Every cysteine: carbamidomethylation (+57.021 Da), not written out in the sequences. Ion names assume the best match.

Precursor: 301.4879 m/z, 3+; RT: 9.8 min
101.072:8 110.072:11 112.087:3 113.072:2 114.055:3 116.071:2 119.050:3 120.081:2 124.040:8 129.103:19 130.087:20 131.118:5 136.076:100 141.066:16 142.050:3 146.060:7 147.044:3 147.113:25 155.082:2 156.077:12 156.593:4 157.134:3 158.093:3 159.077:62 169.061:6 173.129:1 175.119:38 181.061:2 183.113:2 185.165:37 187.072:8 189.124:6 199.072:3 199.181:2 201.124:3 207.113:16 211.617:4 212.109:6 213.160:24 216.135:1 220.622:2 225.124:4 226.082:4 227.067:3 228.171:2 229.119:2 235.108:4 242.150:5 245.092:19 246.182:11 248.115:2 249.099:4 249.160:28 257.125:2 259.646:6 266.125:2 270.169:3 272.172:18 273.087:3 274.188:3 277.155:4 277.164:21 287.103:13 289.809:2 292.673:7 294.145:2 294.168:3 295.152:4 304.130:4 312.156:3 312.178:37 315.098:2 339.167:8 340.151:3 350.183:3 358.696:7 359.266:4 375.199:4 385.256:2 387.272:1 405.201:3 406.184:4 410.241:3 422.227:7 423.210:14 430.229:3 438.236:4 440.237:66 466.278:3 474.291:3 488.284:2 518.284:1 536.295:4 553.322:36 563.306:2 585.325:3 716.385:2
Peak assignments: Imm-Q = 101.072 | Imm-H = 110.072 | Imm-R-NH3 = 112.087 | Imm-Y = 136.076 | y2^2 = 156.593 | y1-NH3 = 158.093 | a2 = 159.077 | b2-H2O = 169.061 | y1 = 175.119 | b2 = 187.072 | internal AY-CO = 207.113 | y3-NH3^2 = 212.109 | y3^2 = 220.622 | internal AY = 235.108 | internal LQ = 242.150 | internal YL-CO = 249.160 | internal QH = 266.125 | internal YL = 277.155 | y4^2 = 277.164 | y2-H2O = 294.168 | y2-NH3 = 295.152 | y2 = 312.178 | y5-NH3^2 = 350.183 | y5^2 = 358.696 | y3-H2O = 422.227 | y3-NH3 = 423.210 | y3 = 440.237 | y4-NH3 = 536.295 | y4 = 553.322 | y5 = 716.385
Match: DAYLQHR 0.99
Chemical formula: C39H59N13O12; Calculated monoisotopic mass: 901.4406 Da; Precursor error: +1.4 ppm; Intensity explained: 57%; Cleavages seen: 5 of 6; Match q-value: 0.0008; Order taken from the database: D1-A2

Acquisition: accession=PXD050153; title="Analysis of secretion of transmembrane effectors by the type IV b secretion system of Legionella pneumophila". Derived from Legionella pneumophila. Digest: trypsin. Acquisition details: instrument Q Exactive, fragmentation HCD.